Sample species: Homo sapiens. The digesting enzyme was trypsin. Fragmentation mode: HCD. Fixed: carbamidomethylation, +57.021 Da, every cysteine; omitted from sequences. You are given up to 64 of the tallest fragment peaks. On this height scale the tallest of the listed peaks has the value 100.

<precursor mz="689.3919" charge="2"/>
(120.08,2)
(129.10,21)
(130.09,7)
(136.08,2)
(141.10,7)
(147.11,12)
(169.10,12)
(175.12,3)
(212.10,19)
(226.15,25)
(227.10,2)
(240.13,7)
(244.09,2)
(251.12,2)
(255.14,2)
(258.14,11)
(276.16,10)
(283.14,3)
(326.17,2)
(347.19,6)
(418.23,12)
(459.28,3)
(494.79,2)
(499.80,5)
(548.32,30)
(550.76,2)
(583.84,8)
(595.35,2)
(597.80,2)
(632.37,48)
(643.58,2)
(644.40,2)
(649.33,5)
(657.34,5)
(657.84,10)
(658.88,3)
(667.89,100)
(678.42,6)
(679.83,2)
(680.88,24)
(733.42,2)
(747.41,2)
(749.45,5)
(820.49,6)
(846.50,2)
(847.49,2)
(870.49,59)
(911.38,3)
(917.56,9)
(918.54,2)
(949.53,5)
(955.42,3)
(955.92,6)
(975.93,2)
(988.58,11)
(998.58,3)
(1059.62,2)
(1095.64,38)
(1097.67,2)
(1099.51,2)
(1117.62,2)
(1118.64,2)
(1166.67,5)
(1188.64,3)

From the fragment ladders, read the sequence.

The neutral mass is 1376.769 Da for the 2+ precursor at m/z 689.3919.

Start at 19.018 (water plus a proton) and follow the y series from the C-terminus:
y1 147.11: +128.09 = K
y2 276.16: +129.05 = E
y3 347.19: +71.03 = A
y4 418.23: +71.04 = A
y6 644.40: +226.17 = possibly L/I + L/I
y8 870.49: +226.09 = a gap (could be E + P, in either order)
y9 998.58: +128.09 = K
y10 1095.64: +97.06 = P
y11 1166.67: +71.03 = A
Difference between MH+ and the last y ion: 211.11 = a gap (could be N + P, in either order)

Stepping through the b ions from the N-terminus, beginning from a proton (1.007):
b2 212.10: +211.09 = a gap (could be N + P, in either order)
b3 283.14: +71.04 = A

These singly charged ions give only part of the sequence: <gap 211.09>APK<gap 226.09><gap 226.17>AAEK.

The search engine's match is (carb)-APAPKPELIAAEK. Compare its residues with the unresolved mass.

- (carb)-AP: calculated 211.096, observed 211.09
- PE: calculated 226.095, observed 226.09
- LI: calculated 226.168, observed 226.17
Peptide mass: 1376.766 Da (calculated).

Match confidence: confident, 99%
Assigned peaks: y_1-18 = 129.10, y_1-17 = 130.09, internal PA-28 = 141.10, y_1 = 147.11, internal PA = 169.10, b_2 = 212.10, internal PK = 226.15, internal PE = 227.10, a_3 = 255.14, y_2-18 = 258.14, y_2 = 276.16, b_3 = 283.14, y_3 = 347.19, y_4 = 418.23, y_9^2+ = 499.80, y_10^2+ = 548.32, y_11^2+ = 583.84, y_12^2+ = 632.37, y_6 = 644.40, internal PKPELI = 678.42, parent-17^2+ = 680.88, y_8 = 870.49, y_9 = 998.58, y_10 = 1095.64, y_11 = 1166.67